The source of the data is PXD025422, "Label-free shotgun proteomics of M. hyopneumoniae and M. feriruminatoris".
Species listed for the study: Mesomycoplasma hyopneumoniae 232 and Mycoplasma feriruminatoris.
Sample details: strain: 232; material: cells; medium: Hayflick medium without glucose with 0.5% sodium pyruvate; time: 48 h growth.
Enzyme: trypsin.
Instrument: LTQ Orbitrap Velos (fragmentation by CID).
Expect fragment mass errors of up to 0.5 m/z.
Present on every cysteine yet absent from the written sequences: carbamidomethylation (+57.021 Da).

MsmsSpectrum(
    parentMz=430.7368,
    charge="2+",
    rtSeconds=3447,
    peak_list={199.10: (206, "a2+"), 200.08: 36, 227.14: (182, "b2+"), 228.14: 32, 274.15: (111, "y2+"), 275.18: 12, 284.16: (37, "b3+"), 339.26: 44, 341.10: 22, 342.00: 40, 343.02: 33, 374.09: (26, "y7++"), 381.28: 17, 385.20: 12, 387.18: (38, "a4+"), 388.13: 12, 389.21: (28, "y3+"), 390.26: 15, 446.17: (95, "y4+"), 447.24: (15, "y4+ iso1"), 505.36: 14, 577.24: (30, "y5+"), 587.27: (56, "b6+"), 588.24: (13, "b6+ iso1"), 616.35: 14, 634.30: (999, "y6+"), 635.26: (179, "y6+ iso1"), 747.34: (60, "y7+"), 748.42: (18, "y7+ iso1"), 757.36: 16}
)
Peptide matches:
1. ILGMGDVR (0.99)
Modified residues: none | Molecular formula: C36H65N11O11S | Theoretical neutral mass: 859.4586 Da | Mass error: +0.6 ppm | Share of listed intensity explained: 87% | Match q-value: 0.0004 | Protein's organism: Mesomycoplasma hyopneumoniae | Neutral mass: 859.459 Da | Residues whose order the peaks leave open: V7-R8